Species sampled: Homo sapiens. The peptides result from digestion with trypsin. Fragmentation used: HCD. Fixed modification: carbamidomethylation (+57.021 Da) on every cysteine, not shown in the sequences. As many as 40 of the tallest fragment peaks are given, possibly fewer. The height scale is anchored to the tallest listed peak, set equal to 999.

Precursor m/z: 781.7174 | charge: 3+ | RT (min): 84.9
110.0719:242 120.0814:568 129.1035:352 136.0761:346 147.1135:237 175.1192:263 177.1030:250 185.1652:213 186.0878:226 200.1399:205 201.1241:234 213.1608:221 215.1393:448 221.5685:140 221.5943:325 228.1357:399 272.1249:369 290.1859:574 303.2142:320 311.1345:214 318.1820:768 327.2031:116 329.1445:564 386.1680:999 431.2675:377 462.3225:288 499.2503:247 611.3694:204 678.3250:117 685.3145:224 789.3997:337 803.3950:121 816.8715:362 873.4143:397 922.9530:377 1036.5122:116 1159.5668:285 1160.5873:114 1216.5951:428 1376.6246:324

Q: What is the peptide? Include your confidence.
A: [Carbamyl]-DLGGIVLANACGPCIGQWDRK
ID confidence: almost certain, 99%

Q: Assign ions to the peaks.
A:
  147.1135 y1
  303.2142 y2
  789.3997 y6
  1159.5668 y9
  1216.5951 y10
  1376.6246 y11
  816.8715 y14^2
  873.4143 y15^2
  922.9530 y16^2
  1036.5122 y19^2
  272.1249 b2
  329.1445 b3
  386.1680 b4
  499.2503 b5
  129.1035 y1-H2O
  311.1345 b3-H2O
  185.1652 int IV-CO
  186.0878 int AN
  213.1608 int IV
  228.1357 int LGG
  327.2031 int GGIV

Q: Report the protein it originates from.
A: Aconitate hydratase, mitochondrial (ACO2, Q99798), residues 438 to 458.

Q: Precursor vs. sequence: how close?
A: Error in ppm: +1.9 (calculated m/z 781.7159).